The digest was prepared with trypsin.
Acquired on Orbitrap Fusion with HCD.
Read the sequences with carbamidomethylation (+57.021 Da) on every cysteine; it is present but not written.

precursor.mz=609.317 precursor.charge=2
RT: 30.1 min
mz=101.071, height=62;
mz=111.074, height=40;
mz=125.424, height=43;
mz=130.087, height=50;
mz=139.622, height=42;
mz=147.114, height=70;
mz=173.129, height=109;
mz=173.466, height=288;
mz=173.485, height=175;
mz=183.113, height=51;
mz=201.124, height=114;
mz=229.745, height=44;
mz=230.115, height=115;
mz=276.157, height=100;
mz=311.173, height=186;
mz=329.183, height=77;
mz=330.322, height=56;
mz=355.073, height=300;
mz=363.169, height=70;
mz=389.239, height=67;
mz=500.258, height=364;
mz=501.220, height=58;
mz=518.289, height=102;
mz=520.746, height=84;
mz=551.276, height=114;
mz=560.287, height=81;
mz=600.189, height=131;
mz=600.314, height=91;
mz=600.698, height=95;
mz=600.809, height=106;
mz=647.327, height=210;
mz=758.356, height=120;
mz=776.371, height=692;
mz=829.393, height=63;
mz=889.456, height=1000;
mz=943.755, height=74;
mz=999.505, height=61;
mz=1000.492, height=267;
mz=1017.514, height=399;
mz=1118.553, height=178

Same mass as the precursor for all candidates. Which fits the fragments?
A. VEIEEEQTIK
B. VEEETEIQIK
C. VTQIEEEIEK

Chosen: C (VTQIEEEIEK).

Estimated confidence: 0.99
Fragment annotation:
m/z 101.071: imm(Q)
m/z 130.087: y1-NH3
m/z 147.114: y1
m/z 173.129: a2
m/z 183.113: b2-H2O
m/z 201.124: b2
m/z 230.115: int. TQ
m/z 276.157: y2
m/z 311.173: b3-H2O
m/z 329.183: b3
m/z 389.239: y3
m/z 500.258: y8-H2O++
m/z 501.220: int. IEEE
m/z 518.289: y4
m/z 551.276: y9-NH3++
m/z 600.314: prec-H2O++
m/z 600.809: prec-NH3++
m/z 647.327: y5
m/z 758.356: y6-H2O
m/z 776.371: y6
m/z 829.393: b7
m/z 889.456: y7
m/z 999.505: y8-H2O
m/z 1000.492: y8-NH3
m/z 1017.514: y8
m/z 1118.553: y9